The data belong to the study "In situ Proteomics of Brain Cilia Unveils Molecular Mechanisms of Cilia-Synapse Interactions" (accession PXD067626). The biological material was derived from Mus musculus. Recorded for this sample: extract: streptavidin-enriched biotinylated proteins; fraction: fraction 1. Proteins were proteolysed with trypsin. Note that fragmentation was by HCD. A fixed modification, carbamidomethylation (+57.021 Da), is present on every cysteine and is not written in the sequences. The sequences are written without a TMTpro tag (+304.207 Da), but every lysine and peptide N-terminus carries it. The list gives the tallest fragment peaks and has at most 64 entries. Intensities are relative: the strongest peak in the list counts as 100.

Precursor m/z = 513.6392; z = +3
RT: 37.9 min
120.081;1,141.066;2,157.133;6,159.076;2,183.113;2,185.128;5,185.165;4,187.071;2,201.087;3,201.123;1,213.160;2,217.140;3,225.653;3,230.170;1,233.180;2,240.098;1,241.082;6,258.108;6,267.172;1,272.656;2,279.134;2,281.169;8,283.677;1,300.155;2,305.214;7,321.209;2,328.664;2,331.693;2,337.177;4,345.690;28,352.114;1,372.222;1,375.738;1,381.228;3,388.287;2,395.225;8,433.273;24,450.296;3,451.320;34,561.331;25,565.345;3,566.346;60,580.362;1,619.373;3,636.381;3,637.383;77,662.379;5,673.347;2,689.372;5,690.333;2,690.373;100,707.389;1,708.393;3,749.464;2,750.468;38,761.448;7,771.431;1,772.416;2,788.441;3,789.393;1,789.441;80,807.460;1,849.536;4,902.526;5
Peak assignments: y1 +K at 451.320 | y2 +D at 566.346 | y2++ at 283.677 | y3 +A at 637.383 | y4 +I at 750.468 | y4++ at 375.738 | y5 +V at 849.536 | b1 +Q at 433.273 | b2 +Q at 561.331 | b3 +E at 690.373 | b4 +V at 789.441 | b5 +I at 902.526 | y3-H2O at 619.373 | b3-NH3 at 673.347 | b4-H2O at 771.431 | b4-NH3 at 772.416 | a3 at 662.379 | a4 at 761.448 | IA-CO internal at 157.133 | AD-CO internal at 159.076 | IA internal at 185.128 | VI-CO internal at 185.165 | AD internal at 187.071 | VI internal at 213.160 | QE-H2O internal at 240.098 | QE internal at 258.108 | IAD internal at 300.155 | intact tag at 305.214
Candidate: QQEVIADK
Match confidence: 99%
Modified residues: only the fixed ones
Monoisotopic mass: 1537.8961 Da
Error: -0.2 ppm
Matched intensity: 81%
Bonds covered: 7 of 7
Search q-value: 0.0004
Measured neutral mass: 1537.896 Da
Order taken from the database: none